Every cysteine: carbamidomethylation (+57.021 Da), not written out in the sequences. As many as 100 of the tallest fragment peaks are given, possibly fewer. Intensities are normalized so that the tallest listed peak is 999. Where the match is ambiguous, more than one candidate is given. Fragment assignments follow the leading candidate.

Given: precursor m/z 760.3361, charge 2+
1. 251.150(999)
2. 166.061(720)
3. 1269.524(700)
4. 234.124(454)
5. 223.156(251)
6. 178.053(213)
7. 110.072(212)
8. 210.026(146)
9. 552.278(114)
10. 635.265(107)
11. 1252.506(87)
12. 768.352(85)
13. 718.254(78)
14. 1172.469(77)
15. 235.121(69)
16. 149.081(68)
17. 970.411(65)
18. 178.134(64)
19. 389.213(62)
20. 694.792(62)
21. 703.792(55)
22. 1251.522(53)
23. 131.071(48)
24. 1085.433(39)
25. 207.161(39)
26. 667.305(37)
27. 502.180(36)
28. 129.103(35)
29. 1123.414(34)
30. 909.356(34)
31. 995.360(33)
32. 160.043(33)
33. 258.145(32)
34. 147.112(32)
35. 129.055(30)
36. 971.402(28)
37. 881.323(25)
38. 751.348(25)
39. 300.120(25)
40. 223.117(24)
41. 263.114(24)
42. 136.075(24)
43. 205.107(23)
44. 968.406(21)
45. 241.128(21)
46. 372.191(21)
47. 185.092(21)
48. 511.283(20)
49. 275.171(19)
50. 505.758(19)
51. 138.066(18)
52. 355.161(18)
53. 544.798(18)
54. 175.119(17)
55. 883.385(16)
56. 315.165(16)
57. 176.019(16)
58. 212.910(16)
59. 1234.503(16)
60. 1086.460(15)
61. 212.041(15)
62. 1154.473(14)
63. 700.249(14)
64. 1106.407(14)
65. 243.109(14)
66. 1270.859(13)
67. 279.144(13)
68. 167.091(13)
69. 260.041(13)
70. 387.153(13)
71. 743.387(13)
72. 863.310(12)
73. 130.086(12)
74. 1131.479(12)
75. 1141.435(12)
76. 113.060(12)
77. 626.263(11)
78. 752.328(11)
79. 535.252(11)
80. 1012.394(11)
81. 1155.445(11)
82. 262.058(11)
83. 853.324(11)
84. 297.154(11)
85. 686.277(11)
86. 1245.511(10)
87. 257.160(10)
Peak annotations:
immonium H	110.072
y(1)-H2O	129.103
y(1)-NH3	130.086
immonium Y	136.075
y(1)	147.112
int(PS)	185.092
a(2)	223.156
int(HP)	235.121
int(NQ)	243.109
b(2)	251.150
y(2)-H2O	257.160
y(2)-NH3	258.145
y(2)	275.171
int(PSD)	300.120
y(3)-NH3	372.191
int(PSDS)	387.153
y(3)	389.213
int(PSDSD)	502.180
y(4)-NH3	535.252
y(4)	552.278
y(11)-H2O^2+	626.263
y(11)^2+	635.265
y(5)	667.305
y(12)-H2O^2+	694.792
y(12)^2+	703.792
b(7)	752.328
y(6)	768.352
y(7)	883.385
b(9)	968.406
y(8)	970.411
y(9)	1085.433
y(10)-H2O	1154.473
y(10)-NH3	1155.445
y(10)	1172.469
b(11)	1245.511
y(11)-H2O	1251.522
y(11)-NH3	1252.506
y(11)	1269.524
Proposed peptide: IHPSDSDTN[+0.9840]YNQK
Probability: 0.99
Chemical formula: C63H94N18O26
Monoisotopic mass: 1518.6587 Da
Precursor mass error: -0.7 ppm
Explained intensity: 58%
Backbone bonds with an ion: 12 of 12
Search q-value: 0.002
Order taken from the database: none

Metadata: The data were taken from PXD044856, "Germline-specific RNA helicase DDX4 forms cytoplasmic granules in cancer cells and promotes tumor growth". The analysed material came from Homo sapiens. Sample conditions: treatment: control IgG immunoprecipitation; extract: immunoprecipitate. The proteins underwent trypsin digestion. Mass spectrometer LTQ Orbitrap Elite, fragmentation HCD.